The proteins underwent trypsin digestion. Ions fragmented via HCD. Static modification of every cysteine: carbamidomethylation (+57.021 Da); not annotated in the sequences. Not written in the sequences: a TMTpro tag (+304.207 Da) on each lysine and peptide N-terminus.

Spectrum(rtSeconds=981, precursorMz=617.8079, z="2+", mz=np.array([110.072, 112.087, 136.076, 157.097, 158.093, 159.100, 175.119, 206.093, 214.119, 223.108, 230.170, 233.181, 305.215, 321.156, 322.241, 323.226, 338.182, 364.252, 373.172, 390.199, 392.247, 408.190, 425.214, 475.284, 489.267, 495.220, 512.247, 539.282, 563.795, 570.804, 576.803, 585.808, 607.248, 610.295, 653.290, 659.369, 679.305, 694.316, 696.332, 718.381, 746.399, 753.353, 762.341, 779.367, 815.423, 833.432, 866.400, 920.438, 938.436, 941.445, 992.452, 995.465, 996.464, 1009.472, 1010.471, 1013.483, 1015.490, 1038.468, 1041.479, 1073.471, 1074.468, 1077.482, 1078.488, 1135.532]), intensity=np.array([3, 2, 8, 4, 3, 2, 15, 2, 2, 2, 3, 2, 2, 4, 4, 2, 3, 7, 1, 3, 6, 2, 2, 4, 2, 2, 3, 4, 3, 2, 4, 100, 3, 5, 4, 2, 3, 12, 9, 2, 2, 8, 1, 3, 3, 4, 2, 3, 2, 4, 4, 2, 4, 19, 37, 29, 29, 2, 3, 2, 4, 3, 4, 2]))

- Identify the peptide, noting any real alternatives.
  SM(ox)PSSSYR (0.99)

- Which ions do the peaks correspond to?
  y1 175.119 | y2 338.182 | y3 425.214 | y4 512.247 | y6 696.332 | b1 392.247 | b2 539.282 | y1-17 158.093 | y2-17 321.156 | y3-17 408.190 | y4-17 495.220 | y6-17 679.305 | y7-64 779.367 | b2-64 475.284 | b4-64 659.369 | b5-64 746.399 | b6-64 833.432 | a1 364.252 | precursor-64^2 585.808 | immonium R-17 112.087 | immonium Y 136.076 | whole tag 305.215

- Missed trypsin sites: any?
  None present.

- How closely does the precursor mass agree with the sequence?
  Against the calculated m/z of 617.8065, the error is +2.3 ppm.

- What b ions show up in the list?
  b1 and b2.

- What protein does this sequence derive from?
  Ubiquitin-like protein 7 (UBL7, Q96S82, Homo sapiens), residues 211 to 218.